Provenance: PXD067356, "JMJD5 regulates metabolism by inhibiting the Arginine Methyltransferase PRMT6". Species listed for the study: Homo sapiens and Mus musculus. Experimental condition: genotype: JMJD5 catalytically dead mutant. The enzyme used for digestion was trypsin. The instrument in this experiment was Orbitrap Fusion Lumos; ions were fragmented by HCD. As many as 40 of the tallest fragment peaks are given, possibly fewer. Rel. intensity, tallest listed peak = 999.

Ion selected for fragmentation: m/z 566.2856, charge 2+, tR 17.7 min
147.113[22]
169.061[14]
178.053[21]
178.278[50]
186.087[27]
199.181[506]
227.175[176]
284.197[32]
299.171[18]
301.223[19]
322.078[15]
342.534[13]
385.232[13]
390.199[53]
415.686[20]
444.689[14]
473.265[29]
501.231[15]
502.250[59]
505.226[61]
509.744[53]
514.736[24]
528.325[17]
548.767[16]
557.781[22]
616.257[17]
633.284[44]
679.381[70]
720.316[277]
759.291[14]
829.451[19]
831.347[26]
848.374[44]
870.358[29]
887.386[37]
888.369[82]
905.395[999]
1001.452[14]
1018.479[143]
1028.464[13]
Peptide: LLGQSQDNEK
Match confidence: very strong
Elemental formula: C46H78N14O19
Calculated monoisotopic mass: 1130.5568 Da
Matched intensity: 85%
Backbone bonds with an ion: 8 of 9
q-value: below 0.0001
Peak assignments:
y(1): 147.113
GQ internal: 186.087
a(2): 199.181
b(2): 227.175
b(3): 284.197
LGQ internal: 299.171
y(3): 390.199
y(7)-H2O(2+): 415.686
y(8)-NH3(2+): 444.689
y(9)-NH3(2+): 501.231
y(4): 505.226
y(9)(2+): 509.744
y(5)-NH3: 616.257
y(5): 633.284
y(6): 720.316
y(7)-NH3: 831.347
y(7): 848.374
y(8)-H2O: 887.386
y(8)-NH3: 888.369
y(8): 905.395
y(9)-NH3: 1001.452
y(9): 1018.479